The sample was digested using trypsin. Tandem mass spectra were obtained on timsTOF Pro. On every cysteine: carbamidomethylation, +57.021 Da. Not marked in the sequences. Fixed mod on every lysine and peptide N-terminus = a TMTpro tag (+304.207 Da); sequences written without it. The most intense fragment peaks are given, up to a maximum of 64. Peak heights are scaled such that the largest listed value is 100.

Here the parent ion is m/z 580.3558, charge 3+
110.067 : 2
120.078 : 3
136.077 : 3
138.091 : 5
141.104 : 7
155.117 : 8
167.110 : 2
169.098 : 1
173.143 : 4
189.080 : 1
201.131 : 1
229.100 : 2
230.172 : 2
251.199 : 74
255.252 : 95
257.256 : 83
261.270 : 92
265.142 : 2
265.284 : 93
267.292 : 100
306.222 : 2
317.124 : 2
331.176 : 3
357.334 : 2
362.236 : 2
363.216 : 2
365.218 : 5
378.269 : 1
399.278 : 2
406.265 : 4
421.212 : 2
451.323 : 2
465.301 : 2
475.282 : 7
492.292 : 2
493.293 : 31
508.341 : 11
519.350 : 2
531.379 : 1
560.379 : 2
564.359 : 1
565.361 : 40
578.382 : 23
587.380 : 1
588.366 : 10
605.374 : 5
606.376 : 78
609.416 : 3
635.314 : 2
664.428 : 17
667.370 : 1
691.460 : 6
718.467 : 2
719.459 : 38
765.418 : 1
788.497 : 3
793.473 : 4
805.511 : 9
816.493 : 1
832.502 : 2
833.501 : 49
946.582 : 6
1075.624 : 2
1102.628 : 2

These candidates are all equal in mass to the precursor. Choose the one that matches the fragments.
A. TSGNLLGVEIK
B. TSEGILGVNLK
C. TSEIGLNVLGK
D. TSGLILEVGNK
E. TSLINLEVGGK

Answer: E

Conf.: very strong, 99%
What each peak is: 378.269 a1; 406.265 b1; 451.323 y1; 465.301 a2; 475.282 b2-H2O; 493.293 b2; 508.341 y2; 565.361 y3; 578.382 a3; 588.366 b3-H2O; 606.376 b3; 664.428 y4; 691.460 a4; 719.459 b4; 793.473 y5; 805.511 a5; 833.501 b5; 946.582 b6; 1075.624 b7